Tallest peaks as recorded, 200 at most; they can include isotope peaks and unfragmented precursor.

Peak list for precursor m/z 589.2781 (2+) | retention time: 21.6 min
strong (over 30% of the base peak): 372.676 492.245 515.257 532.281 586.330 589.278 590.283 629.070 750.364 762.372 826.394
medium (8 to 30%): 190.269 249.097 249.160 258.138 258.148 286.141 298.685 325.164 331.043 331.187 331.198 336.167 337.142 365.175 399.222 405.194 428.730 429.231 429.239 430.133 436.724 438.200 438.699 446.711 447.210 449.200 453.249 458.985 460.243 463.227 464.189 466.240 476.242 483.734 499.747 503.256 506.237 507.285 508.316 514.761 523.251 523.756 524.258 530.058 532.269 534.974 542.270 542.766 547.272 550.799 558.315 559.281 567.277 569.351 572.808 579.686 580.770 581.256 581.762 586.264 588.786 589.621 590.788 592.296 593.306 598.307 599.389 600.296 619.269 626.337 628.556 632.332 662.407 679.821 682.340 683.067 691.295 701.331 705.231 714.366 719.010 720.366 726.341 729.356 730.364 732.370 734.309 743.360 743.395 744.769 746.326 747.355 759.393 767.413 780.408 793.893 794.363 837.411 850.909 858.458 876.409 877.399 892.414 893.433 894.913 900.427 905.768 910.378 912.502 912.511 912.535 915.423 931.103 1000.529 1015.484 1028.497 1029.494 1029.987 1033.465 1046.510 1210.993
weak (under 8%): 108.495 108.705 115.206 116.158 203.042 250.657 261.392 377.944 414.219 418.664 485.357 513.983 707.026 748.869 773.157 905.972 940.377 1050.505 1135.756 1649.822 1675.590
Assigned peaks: 258.148 (a3+), 286.141 (b3+), 365.175 (y5++), 438.200 (y6-NH3++), 446.711 (y6++), 449.200 (b4+), 464.189 (y3+), 503.256 (y7++), 506.237 (b8-NH3++), 514.761 (b8++), 523.251 (y8-NH3++), 523.756 (y8-NH3++ iso1), 524.258 (y8-NH3++ iso2), 580.770 (parent-NH3++), 586.264 (b5+), 589.278 (parent++), 592.296 (y4+), 714.366 (b6+), 729.356 (y5+), 730.364 (y5+ iso1), 892.414 (y6+), 900.427 (b7+), 1028.497 (b8+)
Possible sequences:
1) DGLYHKWQM (confidence 90%)
Mods: none | Monoisotopic mass: 1176.5386 Da | Intensity explained: 18% | Bonds covered: 7 of 8 | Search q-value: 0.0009 | From protein: ATP-binding cassette sub-family G member 5 (Abcg5, Q99PE8) | Position in protein: 456-464 | Species: Mus musculus | Observed mass: 1176.542 Da | Order not shown by the fragments: D1-G2

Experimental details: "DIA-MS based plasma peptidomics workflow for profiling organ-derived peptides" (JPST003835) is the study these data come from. Organism(s): Mus musculus. Recorded for this sample: material: plasma; extract: endogenous peptide extract. The samples were not digested with a protease. Mass spectrometer: timsTOF HT.